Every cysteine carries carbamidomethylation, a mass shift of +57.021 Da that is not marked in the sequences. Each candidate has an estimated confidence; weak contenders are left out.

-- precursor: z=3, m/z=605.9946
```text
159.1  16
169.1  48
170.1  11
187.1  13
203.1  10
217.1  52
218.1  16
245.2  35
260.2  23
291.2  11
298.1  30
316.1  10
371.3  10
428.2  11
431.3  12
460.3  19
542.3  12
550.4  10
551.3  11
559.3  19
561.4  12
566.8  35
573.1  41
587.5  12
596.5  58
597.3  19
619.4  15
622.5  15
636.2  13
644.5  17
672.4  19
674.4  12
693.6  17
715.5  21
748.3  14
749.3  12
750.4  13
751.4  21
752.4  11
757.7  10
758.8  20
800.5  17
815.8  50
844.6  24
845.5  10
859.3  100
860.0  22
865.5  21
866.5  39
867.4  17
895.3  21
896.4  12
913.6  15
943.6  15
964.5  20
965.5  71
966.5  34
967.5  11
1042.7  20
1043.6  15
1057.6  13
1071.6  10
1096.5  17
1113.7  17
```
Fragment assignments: y2 +LK at 260.2; y4 +AE at 460.3; y6 +AI at 644.5; y7 +A at 715.5; y8 +E at 844.6; y9 +V at 943.6; y10 +K at 1071.6; y12^2+ +KA at 636.2; y13^2+ +D at 693.6; y15^2+ +DE at 815.8; y16^2+ +S at 859.3; b2 +VS at 187.1; b4 +DE at 431.3; b6 +DK at 674.4; b10^2+ at 551.3; b12^2+ +AA at 622.5; y3-H2O at 371.3; b2-H2O at 169.1; a2 at 159.1; y16^3+ or y5 at 573.1; y8 iso1 at 845.5
ID: VSDEDKAKVEAAIAELK [0.98]
Modifications: none
Elemental formula: C78H134N20O29
Calculated monoisotopic mass: 1814.9626 Da

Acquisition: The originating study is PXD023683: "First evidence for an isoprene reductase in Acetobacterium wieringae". The sample: organism: enrichment culture (Acetobacterium wieringae and Comamonas sp.); material: cells; medium: H2/bicarbonate minimal medium; treatment: isoprene; time: 10 days. Cleavage enzyme: trypsin. Which instrument and fragmentation? Orbitrap Fusion Lumos and HCD. Low-resolution MS/MS; allow 0.5 m/z on fragment masses.